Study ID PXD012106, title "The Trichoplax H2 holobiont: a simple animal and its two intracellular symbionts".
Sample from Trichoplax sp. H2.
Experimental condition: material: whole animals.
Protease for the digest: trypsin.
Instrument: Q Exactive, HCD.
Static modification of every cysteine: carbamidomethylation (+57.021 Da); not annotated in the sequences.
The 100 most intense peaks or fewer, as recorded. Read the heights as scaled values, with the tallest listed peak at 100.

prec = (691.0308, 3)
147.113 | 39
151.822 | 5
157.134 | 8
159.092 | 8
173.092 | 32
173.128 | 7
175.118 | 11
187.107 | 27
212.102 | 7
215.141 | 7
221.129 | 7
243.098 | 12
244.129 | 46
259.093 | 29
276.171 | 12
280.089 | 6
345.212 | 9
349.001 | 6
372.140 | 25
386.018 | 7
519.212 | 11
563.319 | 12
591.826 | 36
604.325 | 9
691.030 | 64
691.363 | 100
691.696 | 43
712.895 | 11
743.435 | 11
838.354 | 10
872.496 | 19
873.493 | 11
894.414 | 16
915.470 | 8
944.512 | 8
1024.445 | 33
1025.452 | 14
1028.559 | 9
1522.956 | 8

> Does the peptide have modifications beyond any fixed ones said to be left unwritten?
The answer is yes: acetylation on the N-terminus.

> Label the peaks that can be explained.
147.113 = y(1)+ +K | 345.212 = y(3)+ +PT | 743.435 = y(6)+ +IRE | 872.496 = y(7)+ +E | 1028.559 = y(9)+ +GV | 563.319 = y(10)++ +P | 591.826 = y(11)++ +G | 712.895 = y(13)++ +EI | 243.098 = b(2)+ +[+42.0106]-AE | 372.140 = b(3)+ +E | 519.212 = b(4)+ +F | 691.030 = precursor+++ | 212.102 = int(GPG) | 691.363 = precursor+++ isotope | 691.696 = precursor+++ 2nd isotope | 873.493 = y(7)+ isotope

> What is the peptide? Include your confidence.
[+42.0106]-AEEFKEIGPGVEIREPTK
Assignment confidence: 0.99